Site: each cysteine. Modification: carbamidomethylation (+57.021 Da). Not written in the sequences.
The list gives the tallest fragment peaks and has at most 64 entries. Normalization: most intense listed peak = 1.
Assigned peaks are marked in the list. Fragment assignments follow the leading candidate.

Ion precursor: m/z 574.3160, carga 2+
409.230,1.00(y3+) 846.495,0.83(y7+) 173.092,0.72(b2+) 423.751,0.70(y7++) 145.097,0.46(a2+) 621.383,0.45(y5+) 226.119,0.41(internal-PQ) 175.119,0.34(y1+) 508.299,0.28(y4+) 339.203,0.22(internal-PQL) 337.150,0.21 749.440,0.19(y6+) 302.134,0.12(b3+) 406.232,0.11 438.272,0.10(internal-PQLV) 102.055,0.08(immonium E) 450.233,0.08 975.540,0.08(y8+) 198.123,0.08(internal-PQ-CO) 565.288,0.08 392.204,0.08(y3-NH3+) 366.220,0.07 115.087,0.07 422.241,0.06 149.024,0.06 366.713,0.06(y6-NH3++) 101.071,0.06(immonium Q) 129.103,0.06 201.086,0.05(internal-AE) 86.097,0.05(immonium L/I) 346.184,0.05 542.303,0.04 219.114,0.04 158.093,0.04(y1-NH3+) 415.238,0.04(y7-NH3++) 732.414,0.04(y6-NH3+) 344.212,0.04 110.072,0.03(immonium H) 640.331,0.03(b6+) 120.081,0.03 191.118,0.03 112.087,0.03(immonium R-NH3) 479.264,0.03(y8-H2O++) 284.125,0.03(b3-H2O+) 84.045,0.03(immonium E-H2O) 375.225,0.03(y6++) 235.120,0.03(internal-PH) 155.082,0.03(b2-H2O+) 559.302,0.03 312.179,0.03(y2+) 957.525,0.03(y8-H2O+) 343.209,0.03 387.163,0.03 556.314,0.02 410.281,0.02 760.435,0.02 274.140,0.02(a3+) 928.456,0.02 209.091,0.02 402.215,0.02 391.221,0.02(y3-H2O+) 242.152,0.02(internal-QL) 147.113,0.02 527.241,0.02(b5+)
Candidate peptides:
1. TAEPQLVPHR (prob. 99%)
Modifications: none
Chemical formula: C50H82N16O15
Monoisotopic mass: 1146.6146 Da
Explained intensity: 84%
Bond coverage: 8 of 9
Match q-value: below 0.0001
Protein match: 6-phosphogluconolactonase (devB, Q0RH15)
Species: Frankia alni
Precursor neutral mass: 1146.617 Da

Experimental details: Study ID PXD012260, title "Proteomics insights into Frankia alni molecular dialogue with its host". Organism of origin: Frankia alni ACN14a. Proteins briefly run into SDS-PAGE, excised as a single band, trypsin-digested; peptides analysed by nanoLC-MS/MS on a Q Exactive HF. The sample: strain: ACN14a. The digesting enzyme was trypsin.